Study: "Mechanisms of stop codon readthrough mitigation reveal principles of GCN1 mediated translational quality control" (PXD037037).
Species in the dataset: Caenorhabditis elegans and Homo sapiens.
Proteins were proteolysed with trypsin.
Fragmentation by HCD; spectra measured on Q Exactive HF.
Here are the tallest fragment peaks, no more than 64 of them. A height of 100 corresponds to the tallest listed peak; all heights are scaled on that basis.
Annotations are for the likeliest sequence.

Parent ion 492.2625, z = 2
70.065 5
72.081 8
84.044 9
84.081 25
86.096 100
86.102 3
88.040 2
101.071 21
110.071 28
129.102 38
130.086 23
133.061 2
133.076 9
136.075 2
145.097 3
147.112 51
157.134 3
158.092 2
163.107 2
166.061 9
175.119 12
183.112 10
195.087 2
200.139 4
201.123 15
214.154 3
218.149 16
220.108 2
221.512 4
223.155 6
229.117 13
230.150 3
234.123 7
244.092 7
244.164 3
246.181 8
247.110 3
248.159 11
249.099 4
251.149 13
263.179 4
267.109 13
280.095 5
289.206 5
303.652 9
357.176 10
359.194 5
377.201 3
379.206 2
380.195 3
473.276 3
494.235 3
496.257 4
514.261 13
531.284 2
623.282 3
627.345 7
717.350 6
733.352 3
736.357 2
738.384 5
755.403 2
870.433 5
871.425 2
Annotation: {"imm(L/I)": 86.096, "y1": 147.112, "y1-H2O": 129.102, "imm(H)": 110.071, "imm(K-NH3)": 84.081, "y1-NH3": 130.086, "imm(Q)": 101.071, "a2": 201.123, "internal IH": 251.149, "internal HE": 267.109, "y4": 514.261, "b2": 229.117, "y2": 248.159, "b3": 357.176, "imm(E-H2O)": 84.044, "internal DQ": 244.092, "y5": 627.345, "internal IH-CO": 223.155, "y3-H2O": 359.194, "y7": 870.433, "internal HE-H2O": 249.099, "internal DQIH": 494.235, "y2-H2O": 230.150, "internal IHE": 380.195, "y3": 377.201, "b6": 736.357, "internal QIH": 379.206, "imm(D)": 88.040, "y6": 755.403}
Interpretation: LDQIHETK [99%]
Modifications: none
Chemical formula: C42H70N12O15
Calculated mass: 982.5084 Da
Precursor mass error: +2.1 ppm
Bonds covered: 7 of 7
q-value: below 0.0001
Protein's organism: Homo sapiens
Neutral mass: 982.510 Da